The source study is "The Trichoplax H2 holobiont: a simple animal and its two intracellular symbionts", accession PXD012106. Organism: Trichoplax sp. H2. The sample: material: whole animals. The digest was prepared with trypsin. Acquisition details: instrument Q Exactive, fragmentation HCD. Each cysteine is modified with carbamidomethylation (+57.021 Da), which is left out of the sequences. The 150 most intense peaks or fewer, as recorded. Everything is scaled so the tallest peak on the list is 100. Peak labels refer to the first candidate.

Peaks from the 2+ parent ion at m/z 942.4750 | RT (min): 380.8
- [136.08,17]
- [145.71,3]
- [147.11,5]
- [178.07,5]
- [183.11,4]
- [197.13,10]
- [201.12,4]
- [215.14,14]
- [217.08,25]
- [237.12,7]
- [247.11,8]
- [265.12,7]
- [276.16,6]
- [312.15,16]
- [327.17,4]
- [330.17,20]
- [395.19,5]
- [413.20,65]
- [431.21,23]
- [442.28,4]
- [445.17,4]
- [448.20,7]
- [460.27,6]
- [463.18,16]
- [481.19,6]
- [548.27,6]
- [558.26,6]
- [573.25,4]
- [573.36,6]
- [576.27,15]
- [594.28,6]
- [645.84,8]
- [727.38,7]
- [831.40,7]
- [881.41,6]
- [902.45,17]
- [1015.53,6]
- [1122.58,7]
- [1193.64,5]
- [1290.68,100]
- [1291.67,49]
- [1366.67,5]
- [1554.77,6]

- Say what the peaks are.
  147.11 y1+ +K
276.16 y2+ +E
460.27 y4+ +AI
573.36 y5+ +I
1122.58 y10+
1193.64 y11+ +A
1290.68 y12+ +P
645.84 y12++
727.38 y13++ +Y
1554.77 y14+ +T
217.08 b2+ +TD
330.17 b3+ +I
431.21 b4+ +T
594.28 b5+ +Y
312.15 b3-H2O+
413.20 b4-H2O+
576.27 b5-H2O+
197.13 int IT-H2O
215.14 int IT
237.12 int TY-CO
247.11 int TY-H2O
265.12 int TY
136.08 imm Y
1291.67 y12+ iso1

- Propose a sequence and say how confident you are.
  TDITYPAGFMDVIAIEK
Reliability: high
Lower-ranked matches: -

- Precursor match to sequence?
  The deviation from the calculated m/z of 942.4766 is -1.7 ppm.

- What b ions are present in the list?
  b2, b3, b4 and b5.